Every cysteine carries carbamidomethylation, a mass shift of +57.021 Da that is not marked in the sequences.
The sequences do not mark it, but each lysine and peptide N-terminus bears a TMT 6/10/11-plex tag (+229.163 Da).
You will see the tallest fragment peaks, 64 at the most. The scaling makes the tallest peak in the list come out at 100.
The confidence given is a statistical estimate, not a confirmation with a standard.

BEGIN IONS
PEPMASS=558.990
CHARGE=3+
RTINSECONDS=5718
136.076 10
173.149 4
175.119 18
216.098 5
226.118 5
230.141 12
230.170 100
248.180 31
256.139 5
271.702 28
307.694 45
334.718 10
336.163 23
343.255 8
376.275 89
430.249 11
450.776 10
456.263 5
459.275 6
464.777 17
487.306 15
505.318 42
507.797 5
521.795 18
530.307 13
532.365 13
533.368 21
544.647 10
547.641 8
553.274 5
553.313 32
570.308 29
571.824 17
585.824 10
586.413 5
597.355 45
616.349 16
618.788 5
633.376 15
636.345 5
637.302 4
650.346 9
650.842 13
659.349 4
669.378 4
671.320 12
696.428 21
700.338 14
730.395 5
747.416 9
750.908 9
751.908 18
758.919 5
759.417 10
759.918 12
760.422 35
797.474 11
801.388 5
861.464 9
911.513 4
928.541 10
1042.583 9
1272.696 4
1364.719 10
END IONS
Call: IRDVTNNQEK 0.99
Intensity explained: 55%
Backbone bonds with an ion: 7 of 9
Source protein: Exosome complex exonuclease RRP44 (DIS3, Q9Y2L1)
Protein positions: 109-118
Protein's organism: Homo sapiens
Observed mass: 1673.948 Da
Order not fixed by the main ion series: R2-D3, V4-T5
Peak assignments: internal TN at 216.098; tag ion at 230.170; b(3)^2 at 307.694; b(1) at 343.255; y(1) at 376.275; b(6)-NH3^2 at 456.263; b(6)^2 at 464.777; y(2)-H2O at 487.306; y(2) at 505.318; b(7)^2 at 521.795; precursor-NH3^3 at 553.313; b(8)^2 at 585.824; b(3)-NH3 at 597.355; y(3)-NH3 at 616.349; y(3) at 633.376; b(9)^2 at 650.346; b(9)^2+i at 650.842; b(4)-NH3 at 696.428; y(4)-NH3 at 730.395; y(4) at 747.416; b(5)-NH3 at 797.474; y(5) at 861.464; b(6)-NH3 at 911.513; b(6) at 928.541; b(7) at 1042.583

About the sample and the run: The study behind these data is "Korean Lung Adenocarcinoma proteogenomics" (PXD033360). The sample comes from Homo sapiens. Conditions of this sample: material: lung tissue; clinical group: never-smoker lung adenocarcinoma without EGFR or ALK alteration; extract: tryptic peptides, high-pH reversed-phase fraction, global proteome; fraction: 18. The digestion used trypsin. The fragmentation method was HCD, and the measurements were made on Q Exactive.